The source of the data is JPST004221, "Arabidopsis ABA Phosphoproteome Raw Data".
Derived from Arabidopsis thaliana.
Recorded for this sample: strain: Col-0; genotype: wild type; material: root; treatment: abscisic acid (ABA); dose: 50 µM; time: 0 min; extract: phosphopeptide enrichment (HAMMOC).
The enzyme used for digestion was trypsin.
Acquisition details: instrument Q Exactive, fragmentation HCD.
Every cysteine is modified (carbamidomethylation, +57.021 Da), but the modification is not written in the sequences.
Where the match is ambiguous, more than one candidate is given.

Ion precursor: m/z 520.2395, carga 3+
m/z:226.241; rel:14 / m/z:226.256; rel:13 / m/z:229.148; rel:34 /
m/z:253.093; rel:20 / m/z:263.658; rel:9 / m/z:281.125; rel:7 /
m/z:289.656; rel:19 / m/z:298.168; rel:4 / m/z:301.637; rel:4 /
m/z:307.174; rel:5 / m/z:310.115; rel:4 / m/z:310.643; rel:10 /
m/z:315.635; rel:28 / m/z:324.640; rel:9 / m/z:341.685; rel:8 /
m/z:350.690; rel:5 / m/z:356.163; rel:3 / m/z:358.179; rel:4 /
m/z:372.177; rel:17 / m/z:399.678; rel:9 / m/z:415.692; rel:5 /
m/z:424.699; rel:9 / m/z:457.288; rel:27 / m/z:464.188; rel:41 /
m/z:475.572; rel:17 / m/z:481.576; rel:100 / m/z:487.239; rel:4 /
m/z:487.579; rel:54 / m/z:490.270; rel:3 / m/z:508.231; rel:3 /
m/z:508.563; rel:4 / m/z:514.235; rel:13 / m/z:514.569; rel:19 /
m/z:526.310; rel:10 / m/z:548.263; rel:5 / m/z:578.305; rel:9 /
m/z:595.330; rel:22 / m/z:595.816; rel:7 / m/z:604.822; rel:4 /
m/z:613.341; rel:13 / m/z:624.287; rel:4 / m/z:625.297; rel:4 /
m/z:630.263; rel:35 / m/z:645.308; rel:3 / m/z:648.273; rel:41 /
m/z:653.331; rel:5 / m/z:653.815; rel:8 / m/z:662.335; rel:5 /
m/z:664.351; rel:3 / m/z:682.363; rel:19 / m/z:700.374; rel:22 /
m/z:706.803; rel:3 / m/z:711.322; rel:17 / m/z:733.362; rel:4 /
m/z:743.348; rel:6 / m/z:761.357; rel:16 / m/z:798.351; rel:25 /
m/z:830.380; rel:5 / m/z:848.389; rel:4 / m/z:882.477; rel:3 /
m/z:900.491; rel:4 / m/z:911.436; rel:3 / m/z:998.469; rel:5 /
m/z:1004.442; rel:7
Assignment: HDGPGPSLSSS(ph)PGRK (confidence 99%)
PTMs: phosphorylation on S11
Formula: C61H100N21O25P
Precursor mass error: +1.9 ppm
Bonds covered: 10 of 14
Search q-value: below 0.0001
Measured neutral mass: 1557.697 Da
Residues whose order the peaks leave open: H1-D2, P4-G5, P12-R14
What each peak is: 457.288: y4 | 229.148: y4²⁺ | 624.287: y5 | 711.322: y6 | 356.163: y6²⁺ | 798.351: y7 | 399.678: y7²⁺ | 911.436: y8 | 998.469: y9 | 548.263: y10²⁺ | 625.297: y12²⁺ | 653.815: y13²⁺ | 253.093: b2 | 310.115: b3 | 464.188: b5 | 281.125: b6²⁺ | 648.273: b7 | 324.640: b7²⁺ | 761.357: b8 | 848.389: b9 | 424.699: b9²⁺ | 706.803: b14²⁺ | 526.310: y5-H3PO4 | 263.658: y5-H3PO4²⁺ | 613.341: y6-H3PO4 | 307.174: y6-H3PO4²⁺ | 700.374: y7-H3PO4 | 350.690: y7-H3PO4²⁺ | 900.491: y9-H3PO4 | 604.822: y13-H3PO4²⁺ | 662.335: y14-H3PO4²⁺ | 630.263: b7-H2O | 315.635: b7-H2O²⁺ | 743.348: b8-H2O | 372.177: b8-H2O²⁺ | 830.380: b9-H2O | 415.692: b9-H2O²⁺ | 1004.442: b11-H3PO4 | 733.362: a8 | 487.579: precursor-H3PO4³⁺ | 514.235: precursor-H2O³⁺ | 514.569: precursor-H2O³⁺ isotope